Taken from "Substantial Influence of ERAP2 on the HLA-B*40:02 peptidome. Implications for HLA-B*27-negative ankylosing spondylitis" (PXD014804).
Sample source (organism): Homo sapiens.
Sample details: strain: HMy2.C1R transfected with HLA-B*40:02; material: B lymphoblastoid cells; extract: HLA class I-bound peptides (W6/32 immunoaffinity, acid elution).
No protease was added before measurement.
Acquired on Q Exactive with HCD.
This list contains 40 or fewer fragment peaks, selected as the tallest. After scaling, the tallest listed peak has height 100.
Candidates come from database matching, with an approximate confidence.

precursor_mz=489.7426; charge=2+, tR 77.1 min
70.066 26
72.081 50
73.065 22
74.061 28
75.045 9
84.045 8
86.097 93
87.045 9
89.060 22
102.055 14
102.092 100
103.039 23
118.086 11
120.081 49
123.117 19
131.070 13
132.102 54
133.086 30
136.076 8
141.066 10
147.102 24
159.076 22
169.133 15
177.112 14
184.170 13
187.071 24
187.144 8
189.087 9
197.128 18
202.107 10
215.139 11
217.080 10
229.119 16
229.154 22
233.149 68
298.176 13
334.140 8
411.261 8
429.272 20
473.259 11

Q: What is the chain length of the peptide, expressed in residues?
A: 9 residues.

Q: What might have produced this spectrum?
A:
1. GEFSEPVTL | 99%

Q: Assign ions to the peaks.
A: 132.102: y1, 233.149: y2, 429.272: y4, 187.071: b2, 334.140: b3, 215.139: y2-H2O, 411.261: y4-H2O, 159.076: a2, 169.133: PV-CO internal, 189.087: SE-CO internal, 197.128: PV internal, 217.080: SE internal, 298.176: PVT internal, 70.066: immonium P, 72.081: immonium V, 74.061: immonium T, 84.045: immonium E-H2O, 86.097: immonium L/I, 102.055: immonium E, 120.081: immonium F